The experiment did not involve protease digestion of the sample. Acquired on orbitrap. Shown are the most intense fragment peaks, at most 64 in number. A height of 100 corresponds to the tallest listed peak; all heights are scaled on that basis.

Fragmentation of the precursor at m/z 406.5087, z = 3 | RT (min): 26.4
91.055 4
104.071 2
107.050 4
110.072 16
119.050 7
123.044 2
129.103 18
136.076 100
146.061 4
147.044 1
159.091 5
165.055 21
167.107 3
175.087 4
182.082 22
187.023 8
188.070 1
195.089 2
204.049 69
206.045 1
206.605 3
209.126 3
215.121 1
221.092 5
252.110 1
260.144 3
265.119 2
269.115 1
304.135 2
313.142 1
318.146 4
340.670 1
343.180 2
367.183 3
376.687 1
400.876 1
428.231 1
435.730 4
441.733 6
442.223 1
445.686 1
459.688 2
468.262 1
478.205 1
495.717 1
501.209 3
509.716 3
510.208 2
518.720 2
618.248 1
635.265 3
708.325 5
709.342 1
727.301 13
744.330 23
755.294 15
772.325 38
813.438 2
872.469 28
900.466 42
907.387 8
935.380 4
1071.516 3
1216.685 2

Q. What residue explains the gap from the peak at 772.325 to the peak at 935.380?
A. The spacing of 163.055 matches tyrosine (Y), whose residue mass is 163.063.

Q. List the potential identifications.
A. {"KMM(ox)NGGHYTY": "95%"}

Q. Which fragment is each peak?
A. y(1) 182.082, b(2) 260.144, b(6) 635.265, b(7) 772.325, b(8) 935.380, b(9) 2+ 518.720, y(2)-H2O 265.119, b(3)-CH4SO 343.180, b(3)-H2O 2+ 195.089, b(4)-H2O 2+ 252.110, b(7)-CH4SO 708.325, b(7)-NH3 755.294, b(8)-NH3 2+ 459.688, b(9)-H2O 2+ 509.716, b(9)-NH3 2+ 510.208, a(7) 744.330, Imm-H 110.072, Imm-Y 136.076

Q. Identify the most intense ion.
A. Identity of m/z 136.076: Imm-Y - the immonium ion of tyrosine.